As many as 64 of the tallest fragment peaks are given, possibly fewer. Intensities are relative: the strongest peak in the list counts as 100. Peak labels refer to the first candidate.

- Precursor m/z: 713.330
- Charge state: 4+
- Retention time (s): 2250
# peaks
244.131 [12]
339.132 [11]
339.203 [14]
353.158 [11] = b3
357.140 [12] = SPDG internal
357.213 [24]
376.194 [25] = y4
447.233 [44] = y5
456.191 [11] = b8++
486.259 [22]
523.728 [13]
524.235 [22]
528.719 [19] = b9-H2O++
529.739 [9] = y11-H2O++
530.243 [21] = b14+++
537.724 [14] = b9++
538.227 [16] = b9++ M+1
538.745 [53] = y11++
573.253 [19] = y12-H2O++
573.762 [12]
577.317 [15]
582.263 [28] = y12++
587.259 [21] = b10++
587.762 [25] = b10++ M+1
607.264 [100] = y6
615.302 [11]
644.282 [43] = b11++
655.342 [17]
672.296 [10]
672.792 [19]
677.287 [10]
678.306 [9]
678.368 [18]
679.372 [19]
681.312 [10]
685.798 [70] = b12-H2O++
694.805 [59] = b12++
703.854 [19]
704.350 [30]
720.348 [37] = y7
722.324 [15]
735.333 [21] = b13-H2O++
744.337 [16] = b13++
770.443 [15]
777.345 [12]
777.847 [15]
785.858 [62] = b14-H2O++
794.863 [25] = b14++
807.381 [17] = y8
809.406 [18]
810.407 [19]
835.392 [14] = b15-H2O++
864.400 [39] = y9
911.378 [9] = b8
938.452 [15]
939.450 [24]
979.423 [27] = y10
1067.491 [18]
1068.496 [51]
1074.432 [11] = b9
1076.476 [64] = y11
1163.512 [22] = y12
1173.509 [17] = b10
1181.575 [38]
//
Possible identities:
1. TNHYGHNSYVNTVTVSPDGSLC(+57.02)ASGGR, 0.99
PTMs: carbamidomethylation on C22 | Bond coverage: 17 of 26 | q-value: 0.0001 | Protein match: Small ribosomal subunit protein RACK1 (BJG266_LOCUS23720, A0A816CL93) | Location: 193-219 | Order not shown by the fragments: T1-H3, Y4-S8, S24-R27

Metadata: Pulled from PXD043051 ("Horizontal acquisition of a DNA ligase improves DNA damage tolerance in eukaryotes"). organism=Adineta vaga. Digestion enzyme: trypsin. The peptides were measured on timsTOF Pro.